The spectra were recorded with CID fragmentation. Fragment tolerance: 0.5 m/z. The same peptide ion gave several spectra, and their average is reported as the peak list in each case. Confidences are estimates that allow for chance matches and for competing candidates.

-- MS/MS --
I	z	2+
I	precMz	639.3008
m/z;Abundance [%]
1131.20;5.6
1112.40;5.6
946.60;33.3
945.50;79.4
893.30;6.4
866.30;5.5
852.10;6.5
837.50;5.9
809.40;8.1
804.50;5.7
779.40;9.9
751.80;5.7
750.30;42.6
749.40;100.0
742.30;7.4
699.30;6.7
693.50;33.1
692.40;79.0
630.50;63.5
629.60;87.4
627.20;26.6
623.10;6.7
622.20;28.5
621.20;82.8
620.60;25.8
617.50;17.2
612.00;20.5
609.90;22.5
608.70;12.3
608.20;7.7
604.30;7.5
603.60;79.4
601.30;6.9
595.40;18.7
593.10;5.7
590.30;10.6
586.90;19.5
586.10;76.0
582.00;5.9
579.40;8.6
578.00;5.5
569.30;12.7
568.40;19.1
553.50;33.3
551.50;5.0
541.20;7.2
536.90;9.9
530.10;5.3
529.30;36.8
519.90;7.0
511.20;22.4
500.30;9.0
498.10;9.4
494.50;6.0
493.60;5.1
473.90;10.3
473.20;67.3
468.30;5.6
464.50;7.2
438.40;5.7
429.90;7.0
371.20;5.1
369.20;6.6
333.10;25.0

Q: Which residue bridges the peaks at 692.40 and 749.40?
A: The residue matching the gap of 57.00 is glycine (G), residue mass 57.02.

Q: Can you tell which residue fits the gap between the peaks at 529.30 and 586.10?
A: They sit 56.80 apart, and that matches glycine (G) (residue mass 57.02).

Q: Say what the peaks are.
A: 333.10 (b3), 473.20 (y9++), 511.20 (b5-H2O), 529.30 (b5), 553.50 (y10++), 586.10 (b6), 586.90 (b6 13C), 595.40 (y5), 692.40 (y6), 693.50 (y6 13C), 749.40 (y7), 750.30 (y7 13C), 945.50 (y9), 946.60 (y9 13C)

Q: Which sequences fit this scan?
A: DGC[+57.0215]PVGPPPPER - secure, 99%

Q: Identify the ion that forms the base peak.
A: The ion y7 accounts for m/z 749.40: the last 7 residues (GPPPPER), charge 1+.